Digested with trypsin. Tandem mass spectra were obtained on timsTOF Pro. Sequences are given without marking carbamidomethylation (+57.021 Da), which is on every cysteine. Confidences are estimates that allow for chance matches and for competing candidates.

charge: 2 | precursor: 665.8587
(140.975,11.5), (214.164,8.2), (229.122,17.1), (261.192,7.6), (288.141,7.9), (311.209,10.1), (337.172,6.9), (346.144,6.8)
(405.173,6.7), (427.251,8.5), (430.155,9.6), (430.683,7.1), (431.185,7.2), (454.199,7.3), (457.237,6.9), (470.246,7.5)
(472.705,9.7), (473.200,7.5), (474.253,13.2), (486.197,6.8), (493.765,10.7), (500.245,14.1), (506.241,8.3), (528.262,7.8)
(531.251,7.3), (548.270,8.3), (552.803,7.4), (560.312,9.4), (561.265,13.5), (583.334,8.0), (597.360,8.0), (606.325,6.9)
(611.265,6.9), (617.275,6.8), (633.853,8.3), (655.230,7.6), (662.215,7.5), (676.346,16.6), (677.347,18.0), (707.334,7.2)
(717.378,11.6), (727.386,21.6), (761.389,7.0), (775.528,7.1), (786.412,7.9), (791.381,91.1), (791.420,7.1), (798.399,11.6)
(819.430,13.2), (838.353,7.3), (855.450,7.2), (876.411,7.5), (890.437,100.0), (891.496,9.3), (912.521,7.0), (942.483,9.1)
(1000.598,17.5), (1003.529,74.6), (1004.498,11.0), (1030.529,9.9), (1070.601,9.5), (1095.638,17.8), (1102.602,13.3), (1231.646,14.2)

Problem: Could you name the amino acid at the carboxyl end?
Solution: Lysine, i.e. K.

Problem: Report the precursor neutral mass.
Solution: It is 1329.703 Da, since (m/z − 1.00728) × 2 gives that value.

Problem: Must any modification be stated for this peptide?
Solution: Nope.

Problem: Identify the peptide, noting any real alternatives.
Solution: VEVLVDAVEETK
Confidence: 99%
Other candidates: -

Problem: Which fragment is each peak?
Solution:
b2: 229.122
y9-NH3^2+: 493.765
y4: 506.241
y6: 676.346
y7: 791.381
y8: 890.437
y9: 1003.529
y10: 1102.602
y11: 1231.646

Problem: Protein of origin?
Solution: Beta-mannosidase (manba, A0A8C7VCR7, Oncorhynchus mykiss), residues 249 to 260 (shared; other genes: 3).

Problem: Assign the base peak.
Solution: m/z 890.437 corresponds to y8, i.e. the last 8 residues (VDAVEETK), charge 1+.

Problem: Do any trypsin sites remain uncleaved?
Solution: Count: 0.